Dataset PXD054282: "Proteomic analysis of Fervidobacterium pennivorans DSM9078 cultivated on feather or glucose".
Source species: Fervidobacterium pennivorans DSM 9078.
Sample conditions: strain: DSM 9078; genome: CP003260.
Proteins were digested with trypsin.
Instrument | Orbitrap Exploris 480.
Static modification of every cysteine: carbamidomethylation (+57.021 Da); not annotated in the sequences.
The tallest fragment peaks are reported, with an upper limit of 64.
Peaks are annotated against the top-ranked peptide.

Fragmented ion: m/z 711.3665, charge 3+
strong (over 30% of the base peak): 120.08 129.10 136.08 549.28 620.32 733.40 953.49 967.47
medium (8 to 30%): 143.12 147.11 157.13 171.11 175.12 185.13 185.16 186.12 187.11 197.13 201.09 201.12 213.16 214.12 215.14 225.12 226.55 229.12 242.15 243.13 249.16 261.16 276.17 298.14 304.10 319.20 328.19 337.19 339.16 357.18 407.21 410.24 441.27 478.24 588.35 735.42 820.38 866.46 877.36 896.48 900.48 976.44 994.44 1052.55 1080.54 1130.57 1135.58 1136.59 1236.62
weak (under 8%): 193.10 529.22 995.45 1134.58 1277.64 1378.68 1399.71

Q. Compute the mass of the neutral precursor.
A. The expression (m/z − 1.00728) × 3 evaluates to 2131.078 Da.

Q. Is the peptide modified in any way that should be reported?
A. Negative.

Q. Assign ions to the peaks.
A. immonium F 120.08 | immonium Y 136.08 | internal IA-CO 157.13 | y1 175.12 | internal IA 185.13 | internal LV-CO 185.16 | internal LV 213.16 | internal AAA 214.12 | internal FL 261.16 | b2 276.17 | y3 407.21 | y4 478.24 | y5 549.28 | y6 620.32 | y7 733.40 | b7 820.38 | y9 953.49 | y10 1052.55 | b9 1080.54 | b11 1236.62

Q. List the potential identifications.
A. FKEQESAFLVGYIAAAMTR [high, 98%]

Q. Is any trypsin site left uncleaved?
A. Yes, 1; the enzyme did not cut after K2.